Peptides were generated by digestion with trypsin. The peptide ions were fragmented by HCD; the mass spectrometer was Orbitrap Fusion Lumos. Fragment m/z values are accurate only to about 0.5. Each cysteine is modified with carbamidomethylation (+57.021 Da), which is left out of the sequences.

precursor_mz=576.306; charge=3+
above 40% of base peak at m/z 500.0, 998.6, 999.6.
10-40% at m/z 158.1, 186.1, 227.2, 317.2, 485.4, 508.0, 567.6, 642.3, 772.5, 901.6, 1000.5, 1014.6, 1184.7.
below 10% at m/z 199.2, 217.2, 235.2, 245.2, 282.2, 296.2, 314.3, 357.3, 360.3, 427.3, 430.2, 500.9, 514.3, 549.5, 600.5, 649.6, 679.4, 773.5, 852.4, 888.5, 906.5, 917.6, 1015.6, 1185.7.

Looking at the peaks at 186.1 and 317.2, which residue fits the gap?
Measured gap 131.1 versus residue mass 131.0: a match to methionine (M).

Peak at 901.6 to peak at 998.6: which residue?
A residue mass of 97.1, that of proline (P), matches the observed gap of 97.0.

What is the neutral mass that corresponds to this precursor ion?
Result 1725.896 Da; calc: (m/z − 1.00728) × 3.

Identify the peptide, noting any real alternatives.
{"NAMILSVPEGDDKPLK": "firm"}

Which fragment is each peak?
a(2) at 158.1, b(2) at 186.1, b(3) at 317.2, y(3) at 357.3, b(4) at 430.2, y(4) at 485.4, y(9)²⁺ at 500.0, y(10)²⁺ at 549.5, y(5) at 600.5, y(12)²⁺ at 649.6, y(7) at 772.5, y(7) M+1 at 773.5, y(8) at 901.6, y(9) at 998.6, y(9) M+1 at 999.6, y(11) at 1184.7, y(11) M+1 at 1185.7

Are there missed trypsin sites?
None.